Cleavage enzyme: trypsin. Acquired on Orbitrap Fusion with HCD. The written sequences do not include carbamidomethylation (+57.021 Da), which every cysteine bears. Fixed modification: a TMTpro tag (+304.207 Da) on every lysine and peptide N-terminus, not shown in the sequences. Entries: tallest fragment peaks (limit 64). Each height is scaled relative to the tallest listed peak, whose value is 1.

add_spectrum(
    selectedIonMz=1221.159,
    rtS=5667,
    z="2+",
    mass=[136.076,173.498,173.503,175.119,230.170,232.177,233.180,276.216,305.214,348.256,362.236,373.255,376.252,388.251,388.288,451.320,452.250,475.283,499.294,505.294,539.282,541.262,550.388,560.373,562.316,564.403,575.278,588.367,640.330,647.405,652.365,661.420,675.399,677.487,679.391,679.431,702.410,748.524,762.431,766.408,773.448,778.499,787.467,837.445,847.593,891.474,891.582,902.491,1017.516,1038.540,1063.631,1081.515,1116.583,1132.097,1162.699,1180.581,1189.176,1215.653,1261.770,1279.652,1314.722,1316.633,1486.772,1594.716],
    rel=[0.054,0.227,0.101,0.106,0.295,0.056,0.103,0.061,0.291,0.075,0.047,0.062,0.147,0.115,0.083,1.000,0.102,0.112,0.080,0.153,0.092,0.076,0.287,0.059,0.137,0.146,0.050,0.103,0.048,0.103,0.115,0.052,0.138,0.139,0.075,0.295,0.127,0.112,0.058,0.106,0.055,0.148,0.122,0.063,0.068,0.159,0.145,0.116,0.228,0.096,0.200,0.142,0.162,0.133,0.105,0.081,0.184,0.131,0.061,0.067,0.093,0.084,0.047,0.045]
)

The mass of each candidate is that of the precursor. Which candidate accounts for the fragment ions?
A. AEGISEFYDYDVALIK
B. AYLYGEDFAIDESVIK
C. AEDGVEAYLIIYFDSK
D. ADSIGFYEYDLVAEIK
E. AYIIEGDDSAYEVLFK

Candidate A, AEGISEFYDYDVALIK. Match counts for b and y ions: 14 for A, 3 for B, 3 for C, 3 for D and 2 for E.

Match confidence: very strong
Peak assignments:
136.08	imm Y
305.21	whole tag
348.26	a1
376.25	b1
451.32	y1
505.29	b2
562.32	b3
564.40	y2
647.41	a4
675.40	b4
677.49	y3
748.52	y4
762.43	b5
847.59	y5
891.47	b6
1038.54	b7
1316.63	b9
1594.72	b11
Probably mixed in: M(ox)SINAEDVVVGDLVEVK, charge 2, m/z 1221.18; its peaks: b2 539.28, y2 550.39, b3 652.37, y3 679.43, b4 766.41, y4 778.50, b5 837.45, y5 891.58, y7 1063.63, b7 1081.52, y8 1162.70, b8 1180.58, y9 1261.77, b9 1279.65